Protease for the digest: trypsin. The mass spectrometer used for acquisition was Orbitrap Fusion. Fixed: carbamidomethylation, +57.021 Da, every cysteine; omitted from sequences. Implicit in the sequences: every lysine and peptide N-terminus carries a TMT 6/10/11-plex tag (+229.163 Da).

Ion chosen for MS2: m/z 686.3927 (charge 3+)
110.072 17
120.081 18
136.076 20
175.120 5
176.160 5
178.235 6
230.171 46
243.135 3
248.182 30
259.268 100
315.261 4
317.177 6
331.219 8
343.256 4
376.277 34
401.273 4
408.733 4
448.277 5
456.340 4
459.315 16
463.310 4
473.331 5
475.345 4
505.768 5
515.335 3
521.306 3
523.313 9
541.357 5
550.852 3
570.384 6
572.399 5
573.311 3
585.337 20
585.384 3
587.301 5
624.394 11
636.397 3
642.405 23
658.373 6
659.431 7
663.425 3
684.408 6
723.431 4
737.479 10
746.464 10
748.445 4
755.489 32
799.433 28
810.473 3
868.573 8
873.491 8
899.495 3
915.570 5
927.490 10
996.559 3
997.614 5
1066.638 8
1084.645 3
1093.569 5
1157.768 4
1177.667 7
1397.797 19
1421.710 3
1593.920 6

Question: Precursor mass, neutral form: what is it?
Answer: Neutral mass: 2056.156 Da; formula: (m/z − 1.00728) × 3.

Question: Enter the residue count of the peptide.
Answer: 14 residues long.

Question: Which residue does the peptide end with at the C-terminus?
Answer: Residue: lysine (K).

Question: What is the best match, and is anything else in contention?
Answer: TPLTIIESYSSLM[+15.9949]K (0.99)

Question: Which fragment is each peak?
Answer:
376.277 y1
523.313 y2
636.397 y3
723.431 y4
331.219 b1
541.357 b3
642.405 b4
755.489 b5
868.573 b6
997.614 b7
1084.645 b8
459.315 y2-CH4SO
572.399 y3-CH4SO
659.431 y4-CH4SO
746.464 y5-CH4SO
996.559 y7-CH4SO
624.394 b4-H2O
737.479 b5-H2O
1066.638 b8-H2O
136.076 Y immonium
230.171 tag ion